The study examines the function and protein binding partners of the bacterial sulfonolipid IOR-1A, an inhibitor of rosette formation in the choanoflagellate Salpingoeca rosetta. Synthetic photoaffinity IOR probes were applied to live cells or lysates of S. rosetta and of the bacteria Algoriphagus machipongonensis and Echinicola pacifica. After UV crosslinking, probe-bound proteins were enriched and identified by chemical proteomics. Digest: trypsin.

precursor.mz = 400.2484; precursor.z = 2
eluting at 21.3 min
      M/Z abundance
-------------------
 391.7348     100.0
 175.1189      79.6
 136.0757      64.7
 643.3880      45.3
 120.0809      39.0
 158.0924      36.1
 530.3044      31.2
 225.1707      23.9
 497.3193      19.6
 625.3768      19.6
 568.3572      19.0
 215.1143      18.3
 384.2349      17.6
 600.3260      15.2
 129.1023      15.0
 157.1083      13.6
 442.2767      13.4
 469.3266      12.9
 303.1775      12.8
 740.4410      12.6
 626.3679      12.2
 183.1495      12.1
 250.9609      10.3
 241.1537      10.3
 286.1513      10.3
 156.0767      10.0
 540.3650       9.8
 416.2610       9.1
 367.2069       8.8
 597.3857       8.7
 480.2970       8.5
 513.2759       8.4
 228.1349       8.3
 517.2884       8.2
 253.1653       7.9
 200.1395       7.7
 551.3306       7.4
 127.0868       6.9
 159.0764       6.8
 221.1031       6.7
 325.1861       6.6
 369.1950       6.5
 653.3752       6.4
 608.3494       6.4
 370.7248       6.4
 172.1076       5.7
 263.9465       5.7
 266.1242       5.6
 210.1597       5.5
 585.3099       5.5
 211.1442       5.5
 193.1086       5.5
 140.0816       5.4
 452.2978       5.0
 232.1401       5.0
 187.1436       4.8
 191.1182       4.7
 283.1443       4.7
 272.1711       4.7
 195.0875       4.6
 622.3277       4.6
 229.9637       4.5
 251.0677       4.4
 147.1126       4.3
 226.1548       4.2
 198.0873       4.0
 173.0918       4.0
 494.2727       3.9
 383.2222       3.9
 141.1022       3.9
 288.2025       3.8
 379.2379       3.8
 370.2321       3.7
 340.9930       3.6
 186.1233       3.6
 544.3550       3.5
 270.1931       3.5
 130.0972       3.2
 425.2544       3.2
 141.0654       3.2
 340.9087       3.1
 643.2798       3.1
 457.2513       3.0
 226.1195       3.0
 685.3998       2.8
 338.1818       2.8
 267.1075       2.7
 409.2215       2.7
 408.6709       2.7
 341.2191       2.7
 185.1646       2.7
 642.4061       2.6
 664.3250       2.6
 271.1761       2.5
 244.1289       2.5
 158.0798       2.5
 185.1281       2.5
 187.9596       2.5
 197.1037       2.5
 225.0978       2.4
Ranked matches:
* RLNIAGR: 99%
Chemical formula: C33H62N14O9; Error: -0.2 ppm; Share of listed intensity explained: 54%; Taxon: Salpingoeca rosetta; Measured neutral mass: 798.482 Da; Residues the ladder does not order: none
Fragment matches: 391.7348 precursor-NH3++, 175.1189 y1, 643.3880 y6, 158.0924 y1-NH3, 530.3044 y5, 497.3193 b4, 625.3768 b6, 568.3572 b5, 215.1143 y2-NH3, 384.2349 b3, 157.1083 y1-H2O, 469.3266 a4, 303.1775 y3, 626.3679 y6-NH3, 286.1513 y3-NH3, 540.3650 a5, 416.2610 y4, 367.2069 b3-NH3, 597.3857 a6, 480.2970 b4-NH3, 513.2759 y5-NH3, 228.1349 internal-LN, 253.1653 b2-NH3, 200.1395 internal-LN-CO, 551.3306 b5-NH3, 608.3494 b6-NH3, 232.1401 y2, 270.1931 b2, 341.2191 internal-LNI, 185.1281 internal-IA